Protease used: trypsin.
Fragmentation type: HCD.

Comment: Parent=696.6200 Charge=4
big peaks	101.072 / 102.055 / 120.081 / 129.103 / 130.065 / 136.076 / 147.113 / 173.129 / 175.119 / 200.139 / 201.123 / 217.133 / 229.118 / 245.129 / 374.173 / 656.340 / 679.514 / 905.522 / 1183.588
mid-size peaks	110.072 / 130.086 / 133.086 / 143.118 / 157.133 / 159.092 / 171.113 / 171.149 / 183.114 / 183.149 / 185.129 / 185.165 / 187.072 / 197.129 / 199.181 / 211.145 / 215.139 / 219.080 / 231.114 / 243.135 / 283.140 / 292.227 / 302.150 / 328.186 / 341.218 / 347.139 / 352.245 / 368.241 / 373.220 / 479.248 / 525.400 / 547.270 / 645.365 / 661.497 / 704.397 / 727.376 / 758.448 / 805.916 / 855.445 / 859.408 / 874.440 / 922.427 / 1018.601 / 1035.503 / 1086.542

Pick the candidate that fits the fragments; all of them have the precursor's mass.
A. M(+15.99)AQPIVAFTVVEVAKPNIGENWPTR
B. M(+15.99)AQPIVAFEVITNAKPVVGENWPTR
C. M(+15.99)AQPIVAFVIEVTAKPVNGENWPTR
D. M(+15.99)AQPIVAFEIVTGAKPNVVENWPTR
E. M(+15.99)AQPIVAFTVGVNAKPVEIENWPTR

A
b and y ions matched to peaks: 12 for A, 8 for B, 8 for C, 7 for D and 8 for E.

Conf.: very strong
Fragment matches: [(175.119, "y1"), (373.220, "y3"), (859.408, "y7"), (1086.542, "y9"), (1183.588, "y10"), (805.916, "y14++"), (855.445, "y15++"), (219.080, "b2"), (347.139, "b3"), (656.340, "b6"), (727.376, "b7"), (874.440, "b8"), (283.140, "b3-CH4SO"), (328.186, "internal VVE"), (101.072, "imm Q"), (102.055, "imm E"), (120.081, "imm F"), (159.092, "imm W")]